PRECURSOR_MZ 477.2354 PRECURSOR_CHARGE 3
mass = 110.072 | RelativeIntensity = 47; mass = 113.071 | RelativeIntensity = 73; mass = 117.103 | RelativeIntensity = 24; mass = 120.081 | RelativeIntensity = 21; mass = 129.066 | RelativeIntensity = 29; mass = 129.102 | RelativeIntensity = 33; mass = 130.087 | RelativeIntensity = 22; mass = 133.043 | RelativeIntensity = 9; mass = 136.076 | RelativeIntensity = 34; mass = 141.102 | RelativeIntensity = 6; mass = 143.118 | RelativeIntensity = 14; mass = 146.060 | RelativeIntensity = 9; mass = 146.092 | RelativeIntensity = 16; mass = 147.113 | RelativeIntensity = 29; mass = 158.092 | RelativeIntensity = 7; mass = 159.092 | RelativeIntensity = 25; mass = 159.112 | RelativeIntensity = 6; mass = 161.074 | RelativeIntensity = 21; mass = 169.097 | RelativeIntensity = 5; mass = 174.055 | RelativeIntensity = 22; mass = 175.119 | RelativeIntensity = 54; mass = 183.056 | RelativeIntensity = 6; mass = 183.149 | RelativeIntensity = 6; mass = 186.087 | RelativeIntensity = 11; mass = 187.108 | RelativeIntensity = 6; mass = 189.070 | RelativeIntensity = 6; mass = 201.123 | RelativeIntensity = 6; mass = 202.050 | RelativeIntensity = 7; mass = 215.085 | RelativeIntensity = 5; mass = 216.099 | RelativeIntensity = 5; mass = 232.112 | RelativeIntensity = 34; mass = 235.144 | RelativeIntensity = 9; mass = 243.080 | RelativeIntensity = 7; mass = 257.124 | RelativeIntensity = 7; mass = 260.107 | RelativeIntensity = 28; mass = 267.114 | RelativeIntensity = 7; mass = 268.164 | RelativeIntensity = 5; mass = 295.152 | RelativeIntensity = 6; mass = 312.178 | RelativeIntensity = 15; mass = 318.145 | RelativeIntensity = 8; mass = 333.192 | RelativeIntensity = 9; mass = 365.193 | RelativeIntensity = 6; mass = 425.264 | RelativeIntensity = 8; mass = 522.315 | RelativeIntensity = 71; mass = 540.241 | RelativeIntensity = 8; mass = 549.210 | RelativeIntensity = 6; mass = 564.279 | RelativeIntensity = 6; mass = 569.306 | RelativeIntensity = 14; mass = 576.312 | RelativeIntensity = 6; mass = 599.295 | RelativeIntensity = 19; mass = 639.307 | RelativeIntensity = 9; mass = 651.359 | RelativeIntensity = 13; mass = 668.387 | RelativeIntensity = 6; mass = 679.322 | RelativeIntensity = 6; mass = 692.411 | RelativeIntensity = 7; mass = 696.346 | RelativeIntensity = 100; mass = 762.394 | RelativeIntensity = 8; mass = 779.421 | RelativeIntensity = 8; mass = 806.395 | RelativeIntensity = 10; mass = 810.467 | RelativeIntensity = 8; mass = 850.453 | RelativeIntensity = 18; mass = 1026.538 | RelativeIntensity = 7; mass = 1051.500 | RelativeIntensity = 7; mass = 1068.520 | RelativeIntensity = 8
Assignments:
y1+ +K: 147.113
y2+ +W: 333.192
y6+: 810.467
y8+ +SE: 1026.538
b2+ +GM: 189.070
y1-H2O+: 129.102
y1-NH3+: 130.087
a2+: 161.074
H immonium: 110.072
W immonium: 159.092
Top hit: GMTNSEHVQLWK
Probability: 0.90
Also possible: n/a
Molecular formula: C62H96N18O19S; Calculated mass: 1428.6820 Da; Error: +1.7 ppm; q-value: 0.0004

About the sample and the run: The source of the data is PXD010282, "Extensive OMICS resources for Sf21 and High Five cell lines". Species listed for the study: Spodoptera frugiperda and Trichoplusia ni. The sample: strain: Sf21; material: cells; extract: tryptic peptides, high pH reversed-phase prefractionated; method: MaxQuant Andromeda peak list, HCD FTMS. The protease here was trypsin. The software merged each recognised isotope cluster into one peak at charge 1.